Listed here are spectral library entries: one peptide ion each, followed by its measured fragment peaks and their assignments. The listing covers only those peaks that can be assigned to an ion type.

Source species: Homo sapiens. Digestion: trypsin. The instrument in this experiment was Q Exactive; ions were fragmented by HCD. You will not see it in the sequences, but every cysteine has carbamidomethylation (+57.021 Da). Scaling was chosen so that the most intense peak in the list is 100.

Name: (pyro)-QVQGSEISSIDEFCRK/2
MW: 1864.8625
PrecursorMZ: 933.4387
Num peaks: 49
101.071 10 imm. Q
120.081 3 imm. F
129.102 8 y1-18
147.112 4 y1
183.113 5 a2
186.087 3 internal QG
199.071 4 internal SE-18
211.107 6 b2
217.082 3 internal SE
256.092 4 internal GSE-18
274.103 3 internal GSE
303.214 5 y2
311.171 3 a3
339.166 42 b3
396.187 54 b4
402.161 4 internal QGSE
455.224 6 a5
463.244 8 y3
465.208 31 b5-18
483.219 17 b5
571.268 7 y9(2+)
594.250 36 b6-18
610.312 14 y4
612.261 15 b6
627.809 8 y10(2+)
692.331 5 y11(2+)
725.345 11 b7
735.846 4 y12(2+)
739.353 28 y5
764.357 12 y13(2+)
794.364 3 b8-18
812.375 5 b8
819.380 5 y14-18(2+)
819.873 11 y14-17(2+)
828.387 6 y14(2+)
836.371 3 y6-18
854.380 35 y6
924.430 11 precursor-18(2+)
967.464 17 y7
1054.495 35 y8
1123.518 7 y9-18
1124.505 6 y9-17
1141.527 100 y9
1254.612 37 y10
1365.639 3 y11-18
1383.656 18 y11
1470.689 7 y12
1509.703 3 y13-18
1527.709 14 y13
Reliability: near certain, 99%

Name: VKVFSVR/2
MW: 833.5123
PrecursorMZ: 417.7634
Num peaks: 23
158.092 2 y1-17
175.119 7 y1
187.108 1 internal SV
211.144 2 b2-17
219.149 1 internal VF-28
228.170 11 b2
247.144 1 internal VF
257.159 2 y2-17
274.186 1 y2
309.227 2 b3-18
316.165 1 internal VFS-18
327.238 5 b3
334.175 2 internal VFS
344.193 3 y3-17
359.715 6 y6-17(2+)
361.219 6 y3
368.229 13 y6(2+)
491.258 2 y4-17
508.287 42 y4
589.345 1 y5-18
590.325 2 y5-17
607.354 100 y5
735.449 11 y6
Reliability: near certain, 99%

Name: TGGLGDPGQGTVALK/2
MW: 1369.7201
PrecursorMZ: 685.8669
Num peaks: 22
129.102 39 y1-18
130.086 8 y1-17
147.112 15 y1
159.076 9 b2
216.098 39 b3
228.134 7 internal GGL
258.145 6 internal GTV
260.196 7 y2
283.140 6 internal PGQ
301.187 18 a4
329.181 8 b4
331.233 6 y3
343.160 7 internal GLGD
435.754 11 y9(2+)
483.219 7 b6-18
501.229 10 b6
588.370 8 y6
773.450 7 y8
852.490 5 y9-18
870.502 100 y9
985.526 8 y10
1042.552 24 y11
Reliability: near certain, 99%